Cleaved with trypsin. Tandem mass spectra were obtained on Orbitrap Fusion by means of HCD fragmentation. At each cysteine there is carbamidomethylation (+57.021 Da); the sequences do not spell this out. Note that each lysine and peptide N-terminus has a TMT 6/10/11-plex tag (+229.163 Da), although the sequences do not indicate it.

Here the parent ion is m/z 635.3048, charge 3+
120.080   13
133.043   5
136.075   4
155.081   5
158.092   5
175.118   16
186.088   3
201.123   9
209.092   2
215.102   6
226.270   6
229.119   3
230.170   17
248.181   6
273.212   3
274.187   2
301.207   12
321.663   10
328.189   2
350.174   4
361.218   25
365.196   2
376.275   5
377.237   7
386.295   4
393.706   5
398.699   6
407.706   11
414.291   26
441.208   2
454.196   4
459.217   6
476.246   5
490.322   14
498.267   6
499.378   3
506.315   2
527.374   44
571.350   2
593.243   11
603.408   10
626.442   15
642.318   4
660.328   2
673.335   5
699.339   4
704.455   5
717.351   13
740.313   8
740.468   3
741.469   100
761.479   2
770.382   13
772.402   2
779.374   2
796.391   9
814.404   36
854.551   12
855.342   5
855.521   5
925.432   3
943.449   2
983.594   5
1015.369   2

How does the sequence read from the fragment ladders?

Neutral precursor mass: 1902.893 Da, from m/z 635.3048 at charge 3+.

The y ladder begins at 19.018 (water plus a proton) and is read from the C-terminus:
y1 175.118: +156.100 = R
y? 593.243: +418.125 = an open gap
y? 740.313: +147.070 = F
y? 855.342: +115.029 = D
y? 1015.369: +160.027 = C(+57.02)
Mass difference, last y ion to MH+: 888.53 = an open gap

b series | from N-terminus | start H+ (1.007):
b1 377.237: +376.230 = F with the terminal +229.16
b2 490.322: +113.085 = L/I
b3 603.408: +113.086 = L/I
b4 704.455: +101.047 = T
b5 761.479: +57.024 = G

Given the precursor mass, the b ion at 761.479 and the y ion at 1015.369 break bonds that are 128.06 apart: Q

Result: FLLTGQCDF[418.125]R, incomplete where a mass is shown. Any L could be I.

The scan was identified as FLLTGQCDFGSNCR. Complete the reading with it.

- GSNC(cam): calculated 418.127, observed 418.125
Its calculated mass is 1902.892 Da, and the precursor gives 1902.893.

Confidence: 99%
Peak annotations: 175.118 -> y(1); 593.243 -> y(5); 740.313 -> y(6); 855.342 -> y(7); 1015.369 -> y(8); 377.237 -> b(1); 490.322 -> b(2); 603.408 -> b(3); 704.455 -> b(4); 761.479 -> b(5); 158.092 -> y(1)-17; 120.080 -> imm(F); 133.043 -> imm(C(cam)); 230.170 -> cleaved tag